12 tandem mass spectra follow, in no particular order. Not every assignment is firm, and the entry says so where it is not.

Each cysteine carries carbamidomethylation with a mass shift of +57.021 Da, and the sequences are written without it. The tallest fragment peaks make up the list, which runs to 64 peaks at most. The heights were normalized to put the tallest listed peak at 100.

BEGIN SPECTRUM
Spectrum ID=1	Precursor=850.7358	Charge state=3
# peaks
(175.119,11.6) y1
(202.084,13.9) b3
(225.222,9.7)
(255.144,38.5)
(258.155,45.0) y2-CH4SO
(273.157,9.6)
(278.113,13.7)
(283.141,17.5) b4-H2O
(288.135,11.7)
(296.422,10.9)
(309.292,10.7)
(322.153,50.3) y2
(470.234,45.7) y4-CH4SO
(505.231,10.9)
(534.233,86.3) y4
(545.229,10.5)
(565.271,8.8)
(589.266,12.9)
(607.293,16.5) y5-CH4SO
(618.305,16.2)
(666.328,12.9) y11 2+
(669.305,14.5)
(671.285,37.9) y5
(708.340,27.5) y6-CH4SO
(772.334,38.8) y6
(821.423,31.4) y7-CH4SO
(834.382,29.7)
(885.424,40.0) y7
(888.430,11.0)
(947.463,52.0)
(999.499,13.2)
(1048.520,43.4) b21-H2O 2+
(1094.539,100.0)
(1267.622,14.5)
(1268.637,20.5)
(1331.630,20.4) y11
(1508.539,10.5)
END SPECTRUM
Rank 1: GGSVN(deam)GFTLDNGVGEFILTHPDM(ox)R, probability 45%; else GGSVNGFTLDN(deam)GVGEFILTHPDM(ox)R, probability 40%
From protein: Fructose-1,6-bisphosphatase (BJF96_g3034, A0A2J8F4M6) | Species: Verticillium dahliae

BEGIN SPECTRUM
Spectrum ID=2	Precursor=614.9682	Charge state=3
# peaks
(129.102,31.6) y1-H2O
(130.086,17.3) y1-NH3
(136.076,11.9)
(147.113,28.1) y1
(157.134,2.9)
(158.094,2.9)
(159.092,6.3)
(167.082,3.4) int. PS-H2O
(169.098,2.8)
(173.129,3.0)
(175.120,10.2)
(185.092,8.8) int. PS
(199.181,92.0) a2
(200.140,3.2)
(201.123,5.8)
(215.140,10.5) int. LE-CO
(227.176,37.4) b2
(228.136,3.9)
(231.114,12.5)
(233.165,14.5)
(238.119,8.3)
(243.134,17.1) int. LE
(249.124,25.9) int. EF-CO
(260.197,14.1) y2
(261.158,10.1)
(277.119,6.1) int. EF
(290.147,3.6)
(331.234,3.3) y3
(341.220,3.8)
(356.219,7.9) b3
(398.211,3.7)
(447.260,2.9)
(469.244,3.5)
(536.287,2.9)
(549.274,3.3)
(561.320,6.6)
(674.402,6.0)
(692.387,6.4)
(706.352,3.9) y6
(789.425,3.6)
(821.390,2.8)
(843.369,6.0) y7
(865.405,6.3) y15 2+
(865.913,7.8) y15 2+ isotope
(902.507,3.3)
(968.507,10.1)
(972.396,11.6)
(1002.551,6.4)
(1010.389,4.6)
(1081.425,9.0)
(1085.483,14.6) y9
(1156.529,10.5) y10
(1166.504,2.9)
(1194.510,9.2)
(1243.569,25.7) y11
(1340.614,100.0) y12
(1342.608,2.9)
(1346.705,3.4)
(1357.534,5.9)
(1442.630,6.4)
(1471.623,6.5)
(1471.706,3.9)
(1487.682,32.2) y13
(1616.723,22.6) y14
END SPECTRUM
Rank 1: LLEFPSALEDCNTAIK and a sodium ion in place of a proton (+21.982 Da), position not fixed by the fragments, probability 90%
From protein: STI1 domain-containing protein (BJF96_g9530, A0A2J8DBF0) | Species: Verticillium dahliae

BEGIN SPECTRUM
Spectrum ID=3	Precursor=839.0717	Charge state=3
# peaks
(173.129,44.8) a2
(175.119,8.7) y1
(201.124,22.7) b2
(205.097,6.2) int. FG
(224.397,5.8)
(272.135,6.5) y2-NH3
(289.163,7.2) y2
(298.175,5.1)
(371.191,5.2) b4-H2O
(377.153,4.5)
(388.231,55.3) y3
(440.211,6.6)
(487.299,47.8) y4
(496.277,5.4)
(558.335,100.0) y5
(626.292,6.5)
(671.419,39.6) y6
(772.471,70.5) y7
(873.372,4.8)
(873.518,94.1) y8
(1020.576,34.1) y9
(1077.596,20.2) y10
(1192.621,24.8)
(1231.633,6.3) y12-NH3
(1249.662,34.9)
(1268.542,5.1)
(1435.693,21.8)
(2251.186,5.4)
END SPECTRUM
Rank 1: TVTSSWSGQFGEGNGFTTLAVVNR, probability 90%
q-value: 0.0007 | From protein: Small secreted protein (BJF96_g6691, A0A2J8D9Z8) | Species: Verticillium dahliae | Peptide ends: one end was not made by the enzyme

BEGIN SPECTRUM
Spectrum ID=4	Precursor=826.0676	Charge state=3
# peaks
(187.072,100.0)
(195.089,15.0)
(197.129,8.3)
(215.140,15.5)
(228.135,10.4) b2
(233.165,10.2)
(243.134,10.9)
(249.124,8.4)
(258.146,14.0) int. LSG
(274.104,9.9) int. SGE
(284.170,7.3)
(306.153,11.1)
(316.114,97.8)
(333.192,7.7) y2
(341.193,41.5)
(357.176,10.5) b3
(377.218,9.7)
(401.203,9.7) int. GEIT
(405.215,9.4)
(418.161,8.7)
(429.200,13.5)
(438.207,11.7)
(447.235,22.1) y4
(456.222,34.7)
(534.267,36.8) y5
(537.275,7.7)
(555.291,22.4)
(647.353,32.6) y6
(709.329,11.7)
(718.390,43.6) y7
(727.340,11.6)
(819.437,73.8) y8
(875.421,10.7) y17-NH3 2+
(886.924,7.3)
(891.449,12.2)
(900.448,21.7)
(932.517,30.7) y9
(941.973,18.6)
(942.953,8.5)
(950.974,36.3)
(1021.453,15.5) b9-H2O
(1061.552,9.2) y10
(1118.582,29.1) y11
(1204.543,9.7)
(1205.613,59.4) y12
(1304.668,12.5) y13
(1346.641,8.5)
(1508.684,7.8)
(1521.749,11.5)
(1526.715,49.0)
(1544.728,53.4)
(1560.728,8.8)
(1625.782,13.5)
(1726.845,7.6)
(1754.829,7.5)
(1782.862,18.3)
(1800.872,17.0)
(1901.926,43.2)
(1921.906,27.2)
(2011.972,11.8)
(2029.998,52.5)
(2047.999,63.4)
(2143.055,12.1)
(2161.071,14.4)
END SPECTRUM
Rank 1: LNEFGFTETMVSGEITALSGGWK via the M+2 peak, probability 99%
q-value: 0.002

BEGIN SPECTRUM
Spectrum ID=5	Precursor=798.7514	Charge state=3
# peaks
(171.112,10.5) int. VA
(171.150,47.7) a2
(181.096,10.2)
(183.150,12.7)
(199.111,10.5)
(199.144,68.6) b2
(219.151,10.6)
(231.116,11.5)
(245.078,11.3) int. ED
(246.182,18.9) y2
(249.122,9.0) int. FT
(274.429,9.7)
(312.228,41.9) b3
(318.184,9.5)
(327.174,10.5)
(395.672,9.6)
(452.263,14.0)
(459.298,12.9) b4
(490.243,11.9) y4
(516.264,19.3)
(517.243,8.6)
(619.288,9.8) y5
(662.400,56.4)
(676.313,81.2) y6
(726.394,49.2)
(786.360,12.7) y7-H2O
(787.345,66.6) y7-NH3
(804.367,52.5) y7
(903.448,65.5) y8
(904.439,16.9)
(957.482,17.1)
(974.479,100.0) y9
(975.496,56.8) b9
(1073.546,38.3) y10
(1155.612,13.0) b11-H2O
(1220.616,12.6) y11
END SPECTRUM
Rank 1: VVIFTQGTEPTFVAVQGEDEVK via the M+1 peak, probability 99%
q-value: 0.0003

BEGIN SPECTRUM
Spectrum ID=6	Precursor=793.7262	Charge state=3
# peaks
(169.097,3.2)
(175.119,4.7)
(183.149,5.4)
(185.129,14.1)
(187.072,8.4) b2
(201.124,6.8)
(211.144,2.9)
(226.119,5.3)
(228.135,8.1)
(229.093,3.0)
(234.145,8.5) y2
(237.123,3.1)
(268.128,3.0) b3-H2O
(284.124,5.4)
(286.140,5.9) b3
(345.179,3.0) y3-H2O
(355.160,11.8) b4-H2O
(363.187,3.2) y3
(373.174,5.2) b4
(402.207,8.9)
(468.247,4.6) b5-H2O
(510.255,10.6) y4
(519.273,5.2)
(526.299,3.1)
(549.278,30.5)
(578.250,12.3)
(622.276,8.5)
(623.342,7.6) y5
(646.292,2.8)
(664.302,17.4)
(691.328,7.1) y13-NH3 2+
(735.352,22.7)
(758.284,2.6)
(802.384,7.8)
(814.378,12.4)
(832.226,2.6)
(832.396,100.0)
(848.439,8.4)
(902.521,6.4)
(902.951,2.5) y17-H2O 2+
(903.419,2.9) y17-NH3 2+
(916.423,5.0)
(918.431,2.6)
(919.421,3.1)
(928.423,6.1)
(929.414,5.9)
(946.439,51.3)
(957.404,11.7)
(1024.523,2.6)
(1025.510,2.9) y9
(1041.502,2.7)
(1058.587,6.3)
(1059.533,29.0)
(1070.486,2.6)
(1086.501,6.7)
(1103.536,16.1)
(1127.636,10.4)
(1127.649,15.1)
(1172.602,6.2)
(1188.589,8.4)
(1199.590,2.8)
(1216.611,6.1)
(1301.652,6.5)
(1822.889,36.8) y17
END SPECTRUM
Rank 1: DAVSIAPPTEASSQSN(deam)TVLFESK, probability 40%; else DAVSIAPPTEASSQSNTVLFESK via the M+1 peak, probability 35%

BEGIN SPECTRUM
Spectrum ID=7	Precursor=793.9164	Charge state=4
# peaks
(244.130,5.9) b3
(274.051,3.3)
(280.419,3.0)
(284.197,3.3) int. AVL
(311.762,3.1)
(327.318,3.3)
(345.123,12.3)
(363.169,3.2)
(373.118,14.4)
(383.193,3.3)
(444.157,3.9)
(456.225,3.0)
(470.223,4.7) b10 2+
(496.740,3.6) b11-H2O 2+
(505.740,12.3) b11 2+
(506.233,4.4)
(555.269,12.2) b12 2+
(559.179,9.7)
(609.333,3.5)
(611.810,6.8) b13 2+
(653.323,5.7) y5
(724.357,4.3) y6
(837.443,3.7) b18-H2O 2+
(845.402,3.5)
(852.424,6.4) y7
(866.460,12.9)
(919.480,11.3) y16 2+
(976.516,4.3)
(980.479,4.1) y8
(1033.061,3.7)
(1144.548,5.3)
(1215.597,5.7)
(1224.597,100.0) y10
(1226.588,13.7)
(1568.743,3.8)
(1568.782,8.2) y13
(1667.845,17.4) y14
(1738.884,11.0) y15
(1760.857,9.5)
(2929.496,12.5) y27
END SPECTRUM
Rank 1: AATPDGLGPHAVLLVAVSEKPFQQASEYVR and a sodium ion in place of a proton (+21.982 Da), position not fixed by the fragments, probability 40%

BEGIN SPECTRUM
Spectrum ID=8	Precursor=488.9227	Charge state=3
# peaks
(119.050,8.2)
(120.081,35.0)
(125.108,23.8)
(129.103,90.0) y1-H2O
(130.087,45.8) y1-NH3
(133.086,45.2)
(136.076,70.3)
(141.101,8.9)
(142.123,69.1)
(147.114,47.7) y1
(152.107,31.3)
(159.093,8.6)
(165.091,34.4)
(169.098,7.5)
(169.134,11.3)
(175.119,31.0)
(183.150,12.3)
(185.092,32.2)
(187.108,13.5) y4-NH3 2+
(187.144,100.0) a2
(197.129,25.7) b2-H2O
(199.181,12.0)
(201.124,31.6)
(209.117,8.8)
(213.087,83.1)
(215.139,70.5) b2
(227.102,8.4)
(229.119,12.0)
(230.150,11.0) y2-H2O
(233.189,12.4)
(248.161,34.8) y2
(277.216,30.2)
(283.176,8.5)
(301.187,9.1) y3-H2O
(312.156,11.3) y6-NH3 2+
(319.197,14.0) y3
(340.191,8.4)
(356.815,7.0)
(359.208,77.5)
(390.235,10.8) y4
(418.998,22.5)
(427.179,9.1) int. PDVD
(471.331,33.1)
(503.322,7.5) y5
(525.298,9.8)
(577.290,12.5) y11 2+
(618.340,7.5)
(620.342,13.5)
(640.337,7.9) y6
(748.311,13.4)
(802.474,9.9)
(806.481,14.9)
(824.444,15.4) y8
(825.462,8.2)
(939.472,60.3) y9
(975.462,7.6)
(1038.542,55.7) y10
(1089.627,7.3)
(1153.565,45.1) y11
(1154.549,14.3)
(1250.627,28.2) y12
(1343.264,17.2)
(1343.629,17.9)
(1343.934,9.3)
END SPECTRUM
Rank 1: LTPDVDALDIAATK with a sodium ion in place of a proton (+21.982 Da); the site is not settled, probability 90%
From protein: Large ribosomal subunit protein uL23 N-terminal domain-containing protein (BJF96_g4619, A0A2J8ECE3) | Species: Verticillium dahliae

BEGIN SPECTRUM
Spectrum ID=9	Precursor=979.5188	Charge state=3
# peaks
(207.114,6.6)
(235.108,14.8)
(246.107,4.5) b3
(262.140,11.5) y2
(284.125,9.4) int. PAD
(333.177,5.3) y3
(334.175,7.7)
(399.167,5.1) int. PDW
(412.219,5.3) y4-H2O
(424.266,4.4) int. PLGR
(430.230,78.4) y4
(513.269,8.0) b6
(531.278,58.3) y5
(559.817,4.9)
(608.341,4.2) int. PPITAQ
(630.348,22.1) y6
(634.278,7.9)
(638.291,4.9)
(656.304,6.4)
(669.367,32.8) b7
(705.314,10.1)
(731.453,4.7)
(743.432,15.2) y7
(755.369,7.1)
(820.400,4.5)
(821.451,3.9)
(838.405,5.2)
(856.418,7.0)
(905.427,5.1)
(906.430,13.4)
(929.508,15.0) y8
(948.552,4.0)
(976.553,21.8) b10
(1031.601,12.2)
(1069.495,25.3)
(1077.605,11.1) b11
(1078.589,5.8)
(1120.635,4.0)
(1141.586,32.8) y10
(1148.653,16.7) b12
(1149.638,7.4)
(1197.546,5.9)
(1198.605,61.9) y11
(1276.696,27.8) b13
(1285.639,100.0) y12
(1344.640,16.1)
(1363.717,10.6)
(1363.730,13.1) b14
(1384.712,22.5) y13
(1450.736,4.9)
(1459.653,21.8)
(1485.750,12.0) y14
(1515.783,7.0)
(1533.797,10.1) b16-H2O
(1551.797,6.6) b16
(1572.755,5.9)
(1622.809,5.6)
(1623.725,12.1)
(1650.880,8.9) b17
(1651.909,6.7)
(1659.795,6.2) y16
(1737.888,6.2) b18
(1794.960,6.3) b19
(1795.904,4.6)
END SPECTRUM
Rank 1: TGSPLGRPPITAQSSTVSGPDWLVTPADK via the M+1 peak, probability 90%
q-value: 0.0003 | From protein: EF hand domain-containing protein (BJF96_g4904, A0A2J8FRU8) | Species: Verticillium dahliae

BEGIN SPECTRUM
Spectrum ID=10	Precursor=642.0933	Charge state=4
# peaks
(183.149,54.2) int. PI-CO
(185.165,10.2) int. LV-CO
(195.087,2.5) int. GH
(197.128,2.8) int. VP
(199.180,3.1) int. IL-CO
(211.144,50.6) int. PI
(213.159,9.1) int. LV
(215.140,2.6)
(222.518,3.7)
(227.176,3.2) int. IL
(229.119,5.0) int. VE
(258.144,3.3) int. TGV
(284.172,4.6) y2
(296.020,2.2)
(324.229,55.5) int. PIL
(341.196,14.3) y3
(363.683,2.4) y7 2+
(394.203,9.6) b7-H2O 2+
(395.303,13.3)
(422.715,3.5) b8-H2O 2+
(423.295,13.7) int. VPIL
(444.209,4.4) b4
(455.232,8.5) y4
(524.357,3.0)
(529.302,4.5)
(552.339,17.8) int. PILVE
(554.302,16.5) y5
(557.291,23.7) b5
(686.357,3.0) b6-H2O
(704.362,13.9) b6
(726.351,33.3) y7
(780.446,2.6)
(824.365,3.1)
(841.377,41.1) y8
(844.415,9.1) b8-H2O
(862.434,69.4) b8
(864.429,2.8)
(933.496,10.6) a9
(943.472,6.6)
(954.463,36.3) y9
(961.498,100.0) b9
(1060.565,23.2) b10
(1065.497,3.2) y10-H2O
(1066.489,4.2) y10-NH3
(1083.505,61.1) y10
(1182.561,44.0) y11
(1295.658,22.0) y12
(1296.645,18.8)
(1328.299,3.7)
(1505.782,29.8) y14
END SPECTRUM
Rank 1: KGEELFTGVVPILVELDGDVNGHK, probability 99%
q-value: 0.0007 | From protein: Green fluorescent protein (GFP, P42212) | Species: Aequorea victoria | Peptide ends: one end was not made by the enzyme

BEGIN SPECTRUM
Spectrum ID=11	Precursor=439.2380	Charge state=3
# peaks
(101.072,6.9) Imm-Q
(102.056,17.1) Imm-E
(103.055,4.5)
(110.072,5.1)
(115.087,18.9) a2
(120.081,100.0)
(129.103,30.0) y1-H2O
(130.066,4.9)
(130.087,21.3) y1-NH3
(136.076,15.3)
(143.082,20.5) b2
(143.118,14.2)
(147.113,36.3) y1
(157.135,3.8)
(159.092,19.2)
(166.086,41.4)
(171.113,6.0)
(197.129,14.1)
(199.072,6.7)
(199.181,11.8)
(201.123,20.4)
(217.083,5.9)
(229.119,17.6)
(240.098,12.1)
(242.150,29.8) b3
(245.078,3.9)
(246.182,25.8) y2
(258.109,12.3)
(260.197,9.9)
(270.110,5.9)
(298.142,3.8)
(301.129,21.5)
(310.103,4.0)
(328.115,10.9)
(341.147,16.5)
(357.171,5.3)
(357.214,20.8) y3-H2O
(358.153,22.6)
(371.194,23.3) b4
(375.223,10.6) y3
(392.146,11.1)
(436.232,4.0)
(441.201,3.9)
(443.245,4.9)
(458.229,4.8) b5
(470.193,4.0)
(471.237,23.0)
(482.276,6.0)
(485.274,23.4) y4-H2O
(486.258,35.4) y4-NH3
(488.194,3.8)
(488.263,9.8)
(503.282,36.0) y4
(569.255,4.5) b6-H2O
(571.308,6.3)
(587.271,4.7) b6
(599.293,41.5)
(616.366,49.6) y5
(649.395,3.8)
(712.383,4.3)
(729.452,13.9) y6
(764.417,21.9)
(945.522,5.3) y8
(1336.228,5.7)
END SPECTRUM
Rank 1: AAVESELLQEVK, probability 90%
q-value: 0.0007

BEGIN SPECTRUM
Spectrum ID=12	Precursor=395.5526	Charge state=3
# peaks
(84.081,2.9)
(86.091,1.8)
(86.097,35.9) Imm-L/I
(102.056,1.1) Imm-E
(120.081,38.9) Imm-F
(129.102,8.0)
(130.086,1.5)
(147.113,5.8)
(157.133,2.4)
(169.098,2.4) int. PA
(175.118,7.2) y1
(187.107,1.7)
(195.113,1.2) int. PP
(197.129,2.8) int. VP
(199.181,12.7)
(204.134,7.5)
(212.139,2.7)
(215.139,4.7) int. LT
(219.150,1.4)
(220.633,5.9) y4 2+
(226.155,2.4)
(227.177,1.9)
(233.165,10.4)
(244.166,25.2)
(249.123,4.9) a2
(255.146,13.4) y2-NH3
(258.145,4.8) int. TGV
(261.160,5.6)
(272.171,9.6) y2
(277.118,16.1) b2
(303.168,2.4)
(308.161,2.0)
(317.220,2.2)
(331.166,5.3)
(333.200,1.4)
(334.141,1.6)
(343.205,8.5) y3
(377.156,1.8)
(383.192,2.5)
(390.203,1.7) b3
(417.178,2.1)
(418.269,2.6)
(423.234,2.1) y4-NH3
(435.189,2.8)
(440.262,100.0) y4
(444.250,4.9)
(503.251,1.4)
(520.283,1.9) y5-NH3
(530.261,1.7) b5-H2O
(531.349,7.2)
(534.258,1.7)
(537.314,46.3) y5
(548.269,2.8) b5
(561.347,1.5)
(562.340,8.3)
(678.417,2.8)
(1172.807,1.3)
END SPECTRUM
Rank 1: FELTGVPPAPR via the M+1 peak, probability 90%
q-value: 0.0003 | From protein: Hsp70-like protein (BJF96_g302, A0A2J8E5I6) | Species: Verticillium dahliae

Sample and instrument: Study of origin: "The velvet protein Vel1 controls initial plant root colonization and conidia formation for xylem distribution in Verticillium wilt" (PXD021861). Organism: Verticillium dahliae JR2. Proteolysis was carried out with trypsin. Note that the instrument was Q Exactive HF. Multiply charged fragments may be listed at their singly charged m/z, since the data were charge-deconvoluted.